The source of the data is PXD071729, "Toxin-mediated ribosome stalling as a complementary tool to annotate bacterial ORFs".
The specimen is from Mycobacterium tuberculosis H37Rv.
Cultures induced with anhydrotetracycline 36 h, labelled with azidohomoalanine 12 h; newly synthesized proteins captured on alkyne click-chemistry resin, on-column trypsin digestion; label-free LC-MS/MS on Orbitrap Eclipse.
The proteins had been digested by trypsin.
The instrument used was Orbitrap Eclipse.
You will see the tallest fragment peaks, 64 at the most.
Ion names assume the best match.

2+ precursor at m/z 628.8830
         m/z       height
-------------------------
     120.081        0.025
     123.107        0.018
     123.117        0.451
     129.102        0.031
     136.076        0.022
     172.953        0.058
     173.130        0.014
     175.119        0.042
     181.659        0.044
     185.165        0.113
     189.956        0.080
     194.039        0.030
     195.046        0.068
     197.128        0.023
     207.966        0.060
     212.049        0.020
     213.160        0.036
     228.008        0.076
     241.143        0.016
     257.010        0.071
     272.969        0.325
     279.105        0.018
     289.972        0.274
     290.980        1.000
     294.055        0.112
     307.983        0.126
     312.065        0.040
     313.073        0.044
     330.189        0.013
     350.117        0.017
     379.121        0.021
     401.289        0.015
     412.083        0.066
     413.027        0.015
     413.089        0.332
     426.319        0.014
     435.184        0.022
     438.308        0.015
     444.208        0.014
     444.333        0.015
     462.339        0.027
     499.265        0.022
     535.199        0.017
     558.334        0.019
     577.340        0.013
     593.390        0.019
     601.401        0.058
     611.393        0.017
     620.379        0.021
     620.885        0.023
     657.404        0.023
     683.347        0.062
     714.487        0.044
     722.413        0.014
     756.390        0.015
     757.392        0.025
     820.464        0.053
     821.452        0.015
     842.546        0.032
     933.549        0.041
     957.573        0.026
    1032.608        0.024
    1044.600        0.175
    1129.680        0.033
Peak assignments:
- y9, 1044.60
- a2, 185.17
- y5, 601.40
- y6, 714.49
- y1, 175.12
- b2, 213.16
- y7, 842.55
- y8, 957.57
- y3, 401.29
Top hit: LVSDQISLLLR
How sure: high, 90%
Mods: none
Formula: C56H101N15O17
Mass error: +1.2 ppm
Share of listed intensity explained: 12%
Bond coverage: 7 of 10
From protein: Mycolipanoate synthase (msl3, A0A089QRB9)
Species: Mycobacterium tuberculosis